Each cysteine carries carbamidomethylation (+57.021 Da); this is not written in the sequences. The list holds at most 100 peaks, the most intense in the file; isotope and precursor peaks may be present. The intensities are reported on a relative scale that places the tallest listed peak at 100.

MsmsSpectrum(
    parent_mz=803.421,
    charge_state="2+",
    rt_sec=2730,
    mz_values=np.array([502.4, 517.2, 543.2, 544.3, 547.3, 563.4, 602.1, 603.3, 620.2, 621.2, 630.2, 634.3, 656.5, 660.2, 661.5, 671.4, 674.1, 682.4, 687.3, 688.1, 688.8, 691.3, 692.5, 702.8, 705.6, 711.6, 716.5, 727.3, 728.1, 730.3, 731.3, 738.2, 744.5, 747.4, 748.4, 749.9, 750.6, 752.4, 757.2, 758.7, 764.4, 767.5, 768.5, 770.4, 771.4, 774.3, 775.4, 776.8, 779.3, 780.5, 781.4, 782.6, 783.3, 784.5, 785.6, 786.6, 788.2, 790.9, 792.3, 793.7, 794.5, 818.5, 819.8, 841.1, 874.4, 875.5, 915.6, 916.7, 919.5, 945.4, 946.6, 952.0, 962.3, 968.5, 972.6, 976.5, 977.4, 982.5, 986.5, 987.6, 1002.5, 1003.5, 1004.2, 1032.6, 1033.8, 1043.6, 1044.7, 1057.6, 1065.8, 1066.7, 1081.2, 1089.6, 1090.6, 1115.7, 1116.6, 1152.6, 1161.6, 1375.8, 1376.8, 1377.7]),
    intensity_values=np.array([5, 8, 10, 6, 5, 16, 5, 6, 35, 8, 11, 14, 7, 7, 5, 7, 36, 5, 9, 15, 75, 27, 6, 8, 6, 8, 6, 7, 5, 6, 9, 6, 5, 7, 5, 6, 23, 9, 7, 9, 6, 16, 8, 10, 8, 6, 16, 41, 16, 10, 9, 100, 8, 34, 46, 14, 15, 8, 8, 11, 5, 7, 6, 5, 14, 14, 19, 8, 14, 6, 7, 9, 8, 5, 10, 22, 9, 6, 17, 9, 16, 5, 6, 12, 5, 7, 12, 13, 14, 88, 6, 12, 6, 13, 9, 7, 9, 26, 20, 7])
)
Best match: no peptide assigned
Neutral mass: 1604.827 Da

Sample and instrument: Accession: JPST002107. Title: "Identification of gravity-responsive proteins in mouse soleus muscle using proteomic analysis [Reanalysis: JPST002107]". Sampled organism(s): Mus musculus. Conditions of this sample: strain: C57BL/6J; material: soleus muscle; treatment: hypergravity. The digesting enzyme was trypsin. Acquisition was done on LTQ Orbitrap Elite. Fragment m/z values are accurate only to about 0.5.